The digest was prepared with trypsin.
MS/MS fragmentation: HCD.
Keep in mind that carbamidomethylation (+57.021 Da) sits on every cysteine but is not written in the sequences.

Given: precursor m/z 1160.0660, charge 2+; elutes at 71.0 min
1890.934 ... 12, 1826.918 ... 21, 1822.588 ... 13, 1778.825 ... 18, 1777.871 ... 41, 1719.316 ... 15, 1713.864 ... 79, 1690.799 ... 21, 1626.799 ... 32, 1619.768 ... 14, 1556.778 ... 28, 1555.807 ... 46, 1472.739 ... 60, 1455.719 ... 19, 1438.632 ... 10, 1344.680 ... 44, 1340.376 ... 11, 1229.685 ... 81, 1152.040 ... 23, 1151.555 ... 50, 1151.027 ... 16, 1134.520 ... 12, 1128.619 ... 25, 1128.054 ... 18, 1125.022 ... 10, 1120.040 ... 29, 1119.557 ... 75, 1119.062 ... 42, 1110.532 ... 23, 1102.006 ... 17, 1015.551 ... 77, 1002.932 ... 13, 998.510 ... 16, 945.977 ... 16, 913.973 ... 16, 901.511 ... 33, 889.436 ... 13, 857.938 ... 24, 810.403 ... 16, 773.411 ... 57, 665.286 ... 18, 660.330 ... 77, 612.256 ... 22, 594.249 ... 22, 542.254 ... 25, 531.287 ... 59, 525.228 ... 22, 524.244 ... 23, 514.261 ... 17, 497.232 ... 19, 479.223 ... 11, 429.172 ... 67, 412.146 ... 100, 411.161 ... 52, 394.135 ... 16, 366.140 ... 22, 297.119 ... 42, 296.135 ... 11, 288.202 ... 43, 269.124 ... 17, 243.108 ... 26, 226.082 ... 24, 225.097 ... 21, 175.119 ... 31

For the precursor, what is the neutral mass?
2318.117 Da, from (m/z − 1.00728) × 2.

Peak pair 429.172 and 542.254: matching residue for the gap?
A residue mass of 113.084, that of leucine or isoleucine (L/I), matches the observed gap of 113.082.

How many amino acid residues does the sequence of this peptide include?
Its length is 20 residues.

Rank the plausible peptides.
QNADISAM(+15.99)QDTINKLENELR, 99%

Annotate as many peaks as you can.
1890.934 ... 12 y16, 1826.918 ... 21 ?, 1822.588 ... 13 ?, 1778.825 ... 18 ?, 1777.871 ... 41 y15, 1719.316 ... 15 ?, 1713.864 ... 79 y15-CH4SO, 1690.799 ... 21 ?, 1626.799 ... 32 ?, 1619.768 ... 14 ?, 1556.778 ... 28 ?, 1555.807 ... 46 y13-CH4SO, 1472.739 ... 60 ?, 1455.719 ... 19 ?, 1438.632 ... 10 ?, 1344.680 ... 44 ?, 1340.376 ... 11 ?, 1229.685 ... 81 y10, 1152.040 ... 23 ?, 1151.555 ... 50 prec-NH3²⁺, 1151.027 ... 16 ?, 1134.520 ... 12 ?, 1128.619 ... 25 y9, 1128.054 ... 18 ?, 1125.022 ... 10 ?, 1120.040 ... 29 ?, 1119.557 ... 75 ?, 1119.062 ... 42 ?, 1110.532 ... 23 ?, 1102.006 ... 17 ?, 1015.551 ... 77 y8, 1002.932 ... 13 ?, 998.510 ... 16 ?, 945.977 ... 16 y16²⁺, 913.973 ... 16 ?, 901.511 ... 33 y7, 889.436 ... 13 y15²⁺, 857.938 ... 24 ?, 810.403 ... 16 y13²⁺, 773.411 ... 57 y6, 665.286 ... 18 ?, 660.330 ... 77 y5, 612.256 ... 22 b6-NH3, 594.249 ... 22 ?, 542.254 ... 25 b5, 531.287 ... 59 y4, 525.228 ... 22 b5-NH3, 524.244 ... 23 b5-H2O, 514.261 ... 17 y4-NH3, 497.232 ... 19 ?, 479.223 ... 11 ?, 429.172 ... 67 b4, 412.146 ... 100 b4-NH3, 411.161 ... 52 b4-H2O, 394.135 ... 16 ?, 366.140 ... 22 ?, 297.119 ... 42 b3-NH3, 296.135 ... 11 b3-H2O, 288.202 ... 43 y2, 269.124 ... 17 ?, 243.108 ... 26 b2, 226.082 ... 24 b2-NH3, 225.097 ... 21 b2-H2O, 175.119 ... 31 y1

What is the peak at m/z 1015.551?
The ion at m/z 1015.551 is y8, corresponding to the last 8 residues (NKLENELR), charge 1+.